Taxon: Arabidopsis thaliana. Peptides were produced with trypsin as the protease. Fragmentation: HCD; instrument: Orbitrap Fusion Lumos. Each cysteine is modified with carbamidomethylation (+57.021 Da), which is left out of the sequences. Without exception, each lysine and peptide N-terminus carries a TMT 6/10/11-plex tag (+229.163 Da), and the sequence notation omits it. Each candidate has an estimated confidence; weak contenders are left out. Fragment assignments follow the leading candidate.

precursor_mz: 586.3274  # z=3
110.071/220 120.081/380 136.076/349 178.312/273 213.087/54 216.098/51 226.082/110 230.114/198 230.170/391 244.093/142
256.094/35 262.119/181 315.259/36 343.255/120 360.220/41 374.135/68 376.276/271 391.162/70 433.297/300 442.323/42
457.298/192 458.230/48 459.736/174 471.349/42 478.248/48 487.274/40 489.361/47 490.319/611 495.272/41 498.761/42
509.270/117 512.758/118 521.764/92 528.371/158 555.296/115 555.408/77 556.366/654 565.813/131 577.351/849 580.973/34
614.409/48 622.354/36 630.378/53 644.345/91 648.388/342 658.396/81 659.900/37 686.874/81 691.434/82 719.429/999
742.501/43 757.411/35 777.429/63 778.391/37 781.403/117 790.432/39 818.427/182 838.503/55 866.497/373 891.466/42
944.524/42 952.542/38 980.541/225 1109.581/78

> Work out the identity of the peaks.
376.276 (y1 +K) | 433.297 (y2 +G) | 490.319 (y3 +G) | 577.351 (y4 +S) | 648.388 (y5 +A) | 777.429 (y6 +E) | 891.466 (y7 +N) | 343.255 (b1 +I) | 457.298 (b2 +N) | 556.366 (b3 +V) | 719.429 (b4 +Y) | 866.497 (b5 +F) | 980.541 (b6 +N) | 1109.581 (b7 +E) | 630.378 (y5-H2O) | 315.259 (a1) | 528.371 (a3) | 691.434 (a4) | 838.503 (a5) | 952.542 (a6) | 216.098 (internal ASG) | 226.082 (internal NE-H2O) | 244.093 (internal NE) | 262.119 (internal FN) | 391.162 (internal FNE) | 120.081 (Imm-F) | 136.076 (Imm-Y) | 230.170 (intact tag)

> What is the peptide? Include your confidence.
INVYFNEASGGK 99%

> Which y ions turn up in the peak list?
y1, y2, y3, y4, y5, y6 and y7.

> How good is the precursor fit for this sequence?
Calculated m/z 586.3260 implies an error of +2.4 ppm.

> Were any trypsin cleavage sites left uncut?
Missed sites: 0.

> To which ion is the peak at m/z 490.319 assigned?
m/z 490.319 is y3: the last 3 residues (GGK), charge 1+.